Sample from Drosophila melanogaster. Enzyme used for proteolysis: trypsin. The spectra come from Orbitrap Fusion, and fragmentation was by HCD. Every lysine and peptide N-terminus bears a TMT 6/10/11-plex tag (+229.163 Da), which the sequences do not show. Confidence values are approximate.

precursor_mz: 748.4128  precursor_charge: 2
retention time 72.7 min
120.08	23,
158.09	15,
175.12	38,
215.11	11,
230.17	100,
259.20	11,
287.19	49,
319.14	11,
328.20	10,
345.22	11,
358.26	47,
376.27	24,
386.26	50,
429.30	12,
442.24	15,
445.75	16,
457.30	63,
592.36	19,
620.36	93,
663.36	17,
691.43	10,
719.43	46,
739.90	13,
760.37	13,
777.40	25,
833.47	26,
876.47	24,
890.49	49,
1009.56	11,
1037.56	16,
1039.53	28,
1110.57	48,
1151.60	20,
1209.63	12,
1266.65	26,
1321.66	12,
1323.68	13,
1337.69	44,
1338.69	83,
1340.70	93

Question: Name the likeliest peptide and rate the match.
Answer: GVAYVNGFNLGR (high, 99%)

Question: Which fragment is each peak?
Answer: {"120.08": "imm(F)", "158.09": "y1-NH3", "175.12": "y1", "215.11": "y2-NH3", "230.17": "cleaved tag", "259.20": "a1", "287.19": "b1", "319.14": "int. NGF", "328.20": "y3-NH3", "345.22": "y3", "358.26": "a2", "386.26": "b2", "429.30": "a3", "442.24": "y4-NH3", "457.30": "b3", "592.36": "a4", "620.36": "b4", "663.36": "y6", "691.43": "a5", "719.43": "b5", "739.90": "p-NH3^2+", "760.37": "y7-NH3", "777.40": "y7", "833.47": "b6", "876.47": "y8", "890.49": "b7", "1009.56": "a8", "1037.56": "b8", "1039.53": "y9", "1110.57": "y10", "1151.60": "b9", "1209.63": "y11"}